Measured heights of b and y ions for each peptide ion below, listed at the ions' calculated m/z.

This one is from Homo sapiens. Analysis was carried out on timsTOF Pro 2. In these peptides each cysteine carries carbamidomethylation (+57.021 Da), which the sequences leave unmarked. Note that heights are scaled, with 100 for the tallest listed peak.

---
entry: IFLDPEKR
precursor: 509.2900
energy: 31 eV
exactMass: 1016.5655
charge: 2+
x: [529.31, 432.26, 303.21, 757.42, 904.49, 644.34, 261.16]
y: [100.00, 27.10, 25.42, 24.08, 18.40, 15.05, 14.72]
annotation: ["y4", "y3", "y2", "y6", "y7", "y5", "b2"]

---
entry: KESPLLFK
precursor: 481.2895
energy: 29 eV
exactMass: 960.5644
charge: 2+
x: [294.18, 833.48, 617.40, 407.27, 555.31, 704.43, 668.40, 520.35, 345.18, 815.47, 442.23, 258.14]
y: [100.00, 59.72, 43.90, 38.13, 32.74, 32.01, 30.93, 20.86, 20.51, 15.83, 14.03, 8.63]
annotation: ["y2", "y7", "y5", "y3", "b5", "y6", "b6", "y4", "b3", "b7", "b4", "b2"]

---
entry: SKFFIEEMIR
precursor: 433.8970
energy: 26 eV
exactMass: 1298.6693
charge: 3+
x: [363.20, 623.36, 548.29, 288.20, 419.24, 677.33, 510.27]
y: [100.00, 39.09, 37.60, 28.56, 23.30, 15.78, 8.27]
annotation: ["b3", "b5", "y4", "y2", "y3", "y5", "b4"]

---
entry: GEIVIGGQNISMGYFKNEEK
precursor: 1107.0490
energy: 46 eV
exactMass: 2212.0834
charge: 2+
x: [399.22, 300.16, 957.47, 512.31, 405.20, 794.40, 981.54, 868.45, 519.24, 1014.49, 647.34, 1232.56, 1694.86]
y: [100.00, 85.16, 61.38, 59.42, 48.51, 42.58, 41.58, 21.78, 20.79, 13.87, 9.90, 9.90, 9.90]
annotation: ["b4", "b3", "y7", "b5", "y3", "y6", "b10", "b9", "y4", "y8", "y5", "y10", "b16"]

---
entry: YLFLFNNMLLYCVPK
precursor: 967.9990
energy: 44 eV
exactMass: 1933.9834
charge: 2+
x: [424.22, 244.17, 503.26, 798.42, 684.38, 343.23, 1398.69, 892.50, 277.15, 1658.84, 537.31, 1043.50, 1269.67, 1251.62, 666.33, 779.41, 1137.58, 1156.59, 1592.76, 1023.54, 912.46, 1511.77]
y: [100.00, 81.54, 60.21, 56.30, 50.49, 46.61, 46.61, 44.65, 43.70, 43.70, 39.79, 34.96, 32.03, 26.22, 25.24, 24.27, 23.30, 12.62, 11.65, 10.68, 9.71, 9.71]
annotation: ["b3", "y2", "y4", "b6", "b5", "y3", "y11", "y7", "b2", "y13", "b4", "b8", "b10", "y10", "y5", "y6", "y9", "b9", "b12", "y8", "b7", "y12"]

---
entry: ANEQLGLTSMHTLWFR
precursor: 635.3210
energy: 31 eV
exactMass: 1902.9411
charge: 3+
x: [722.40, 674.85, 508.27, 589.79, 430.23, 495.75, 621.35, 859.46, 990.50, 322.19, 1291.66, 646.33, 859.94, 539.27, 315.13, 795.42, 1077.53, 186.09, 1348.68, 556.27, 731.39, 1461.77, 443.19, 1182.56, 1178.58]
y: [100.00, 97.66, 78.91, 69.53, 54.69, 52.34, 51.56, 46.09, 44.53, 39.06, 39.06, 38.28, 32.81, 31.25, 29.69, 29.69, 29.69, 21.88, 21.09, 19.53, 19.53, 18.75, 16.41, 9.38, 7.81]
annotation: ["y5", "y11^2+", "y3", "y9^2+", "y6^2+", "y7^2+", "y4", "y6", "y7", "y2", "y10", "y10^2+", "y14^2+", "y8^2+", "b3", "y13^2+", "y8", "b2", "y11", "b5", "y12^2+", "y12", "b4", "b11", "y9"]